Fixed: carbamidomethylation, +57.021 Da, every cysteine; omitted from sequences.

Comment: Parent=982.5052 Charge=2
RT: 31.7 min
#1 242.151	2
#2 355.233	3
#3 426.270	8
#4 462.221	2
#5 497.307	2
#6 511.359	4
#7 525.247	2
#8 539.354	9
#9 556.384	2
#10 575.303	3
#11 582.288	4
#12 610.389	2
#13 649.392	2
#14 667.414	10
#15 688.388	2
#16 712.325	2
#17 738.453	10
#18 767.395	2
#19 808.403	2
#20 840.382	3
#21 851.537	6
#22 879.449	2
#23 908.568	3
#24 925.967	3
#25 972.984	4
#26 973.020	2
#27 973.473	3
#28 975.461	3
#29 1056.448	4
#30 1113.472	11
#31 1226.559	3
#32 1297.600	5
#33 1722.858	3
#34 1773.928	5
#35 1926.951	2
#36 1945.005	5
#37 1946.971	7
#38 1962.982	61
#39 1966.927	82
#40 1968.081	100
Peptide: LQLALQALGSEEETNYGK (very strong)
Mods: none | Calculated mass: 1962.9898 Da | Cleavages seen: 11 of 17 | From protein: Liprin-beta-1 (Ppfibp1, Q8C8U0) | Protein's organism: Mus musculus | Observed mass: 1962.996 Da | Residues the ladder does not order: S10-E11, T14-K18
Identified fragments:
- b2, 242.151
- b3, 355.233
- b4, 426.270
- a5, 511.359
- b5, 539.354
- y5, 582.288
- b6-18, 649.392
- b6, 667.414
- b7, 738.453
- y7, 840.382
- b8, 851.537
- b9, 908.568
- y17^2, 925.967
- y9, 1056.448
- y10, 1113.472
- y11, 1226.559
- y12, 1297.600
- y16, 1722.858

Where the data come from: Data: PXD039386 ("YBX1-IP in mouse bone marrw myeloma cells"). The analysed material came from Mus musculus. Cell lysis, YBX1 immunoprecipitation, SDS-PAGE, in-gel reduction (DTT), alkylation (iodoacetamide) and trypsin digestion, peptide extraction with acetonitrile/formic acid; LC-MS/MS on Q Exactive HF. Sample details: material: bone marrow myeloma cells; treatment: immunoprecipitation with anti-YBX1 antibody; extract: YBX1 immunoprecipitate, in-gel trypsin digest. The digestion used trypsin. Data were collected with CID fragmentation on Q Exactive HF.